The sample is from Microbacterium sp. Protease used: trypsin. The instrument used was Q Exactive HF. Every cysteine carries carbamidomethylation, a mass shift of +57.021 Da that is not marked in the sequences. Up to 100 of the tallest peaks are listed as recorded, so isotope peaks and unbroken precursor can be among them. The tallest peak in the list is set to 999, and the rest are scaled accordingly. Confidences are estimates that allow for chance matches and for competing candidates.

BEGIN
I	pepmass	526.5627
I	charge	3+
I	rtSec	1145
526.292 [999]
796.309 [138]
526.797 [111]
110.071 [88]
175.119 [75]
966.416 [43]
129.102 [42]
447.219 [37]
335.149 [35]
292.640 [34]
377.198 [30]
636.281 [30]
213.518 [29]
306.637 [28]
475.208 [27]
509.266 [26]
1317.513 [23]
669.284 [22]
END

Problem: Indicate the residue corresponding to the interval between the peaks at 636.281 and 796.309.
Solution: A residue mass of 160.031, that of cysteine (C) with carbamidomethylation, matches the observed gap of 160.028.

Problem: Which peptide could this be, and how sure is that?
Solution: RSCAHGICGSDAMR - 0.99

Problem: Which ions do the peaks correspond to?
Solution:
mz,ion
175.12,y1
377.20,y3
636.28,y6
796.31,y7
966.42,y9
475.21,b4
306.64,b5^2
669.28,b6
335.15,b6^2
1317.51,y12-17
110.07,imm H

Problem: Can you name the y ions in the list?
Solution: y1, y3, y6, y7 and y9.